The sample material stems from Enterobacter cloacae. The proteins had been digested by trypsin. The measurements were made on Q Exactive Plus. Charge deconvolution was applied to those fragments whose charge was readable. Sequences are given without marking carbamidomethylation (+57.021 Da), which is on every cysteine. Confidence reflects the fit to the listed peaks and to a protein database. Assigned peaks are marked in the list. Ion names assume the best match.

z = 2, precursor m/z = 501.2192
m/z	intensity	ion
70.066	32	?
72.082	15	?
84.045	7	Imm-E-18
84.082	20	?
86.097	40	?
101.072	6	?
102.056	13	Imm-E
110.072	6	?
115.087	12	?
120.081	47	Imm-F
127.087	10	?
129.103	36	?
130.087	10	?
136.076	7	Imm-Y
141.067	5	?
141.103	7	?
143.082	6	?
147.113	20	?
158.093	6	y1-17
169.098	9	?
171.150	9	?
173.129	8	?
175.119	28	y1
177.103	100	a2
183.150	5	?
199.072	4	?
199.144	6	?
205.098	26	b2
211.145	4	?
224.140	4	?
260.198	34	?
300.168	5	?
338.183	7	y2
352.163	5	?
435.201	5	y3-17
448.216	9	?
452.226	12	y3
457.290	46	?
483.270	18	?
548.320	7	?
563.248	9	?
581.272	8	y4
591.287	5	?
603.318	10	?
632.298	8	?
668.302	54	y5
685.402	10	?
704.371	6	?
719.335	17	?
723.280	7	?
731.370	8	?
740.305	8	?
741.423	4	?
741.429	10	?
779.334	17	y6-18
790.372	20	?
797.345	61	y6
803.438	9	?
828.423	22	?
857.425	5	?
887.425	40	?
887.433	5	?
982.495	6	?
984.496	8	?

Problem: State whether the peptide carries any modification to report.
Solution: No modifications to list.

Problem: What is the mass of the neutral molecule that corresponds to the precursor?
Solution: In daltons, 1000.424, from (m/z − 1.00728) × 2.

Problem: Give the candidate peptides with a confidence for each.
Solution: GFESENYR
Est. probability: 0.99

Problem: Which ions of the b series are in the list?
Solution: b2.

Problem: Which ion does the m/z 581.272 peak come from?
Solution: That's y4 at m/z 581.272, in other words the last 4 residues (ENYR), charge 1+.